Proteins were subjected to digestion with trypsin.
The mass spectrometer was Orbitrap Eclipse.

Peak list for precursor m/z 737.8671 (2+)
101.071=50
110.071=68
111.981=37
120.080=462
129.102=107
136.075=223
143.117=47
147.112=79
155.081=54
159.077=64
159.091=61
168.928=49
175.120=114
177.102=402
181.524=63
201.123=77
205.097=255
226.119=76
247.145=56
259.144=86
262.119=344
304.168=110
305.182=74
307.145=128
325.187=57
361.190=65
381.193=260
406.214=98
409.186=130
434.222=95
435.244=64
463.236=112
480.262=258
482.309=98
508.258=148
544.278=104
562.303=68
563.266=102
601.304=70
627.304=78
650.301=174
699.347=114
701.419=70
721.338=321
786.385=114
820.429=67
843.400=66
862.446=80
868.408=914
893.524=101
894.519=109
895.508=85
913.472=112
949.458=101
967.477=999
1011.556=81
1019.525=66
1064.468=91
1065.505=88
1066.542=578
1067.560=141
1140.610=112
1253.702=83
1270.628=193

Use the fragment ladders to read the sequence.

Neutral mass 1473.720 Da (precursor m/z 737.8671, 2+).

Here is the y series, read from the C-terminus and starting from water plus a proton (19.018):
y1 147.112: +128.094 = K
y3 305.182: +158.070 = a gap (could be A + S, or G + T, in either order)
y4 434.222: +129.040 = E
y5 563.266: +129.044 = E
y6 650.301: +87.035 = S
y7 721.338: +71.037 = A
y8 868.408: +147.070 = F
y9 967.477: +99.069 = V
y10 1066.542: +99.065 = V
y12 1270.628: +204.086 = a gap (could be F + G, in either order)
Step from the final y ion to the whole peptide (MH+): 204.10 = a gap (could be F + G, in either order)

The b-ion series, read from the N-terminus, with a start of 1.007 (one proton):
b2 205.097: +204.090 = a gap (could be F + G, in either order)
b3 262.119: +57.022 = G
b4 409.186: +147.067 = F
b5 508.258: +99.072 = V

Reading, N- to C-terminus: {204.090}GFVVFASEE{158.070}K (unresolved stretches are given as masses).

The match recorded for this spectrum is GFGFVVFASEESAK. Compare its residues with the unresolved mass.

204.090 Da is GF, whose residues add up to 204.090.
158.070 Da is SA, whose residues add up to 158.069.
Peptide mass: 1473.714 Da (calculated).

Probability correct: 0.99
Ions assigned:
147.11	y1
305.18	y3
434.22	y4
563.27	y5
650.30	y6
721.34	y7
868.41	y8
967.48	y9
1066.54	y10
1270.63	y12
205.10	b2
262.12	b3
409.19	b4
508.26	b5
129.10	y1-H2O
201.12	y2-NH3
949.46	y9-H2O
627.30	y12-NH3++
177.10	a2
381.19	a4
480.26	a5
159.08	internal AS
247.15	internal FV
304.17	internal GFV
120.08	F immonium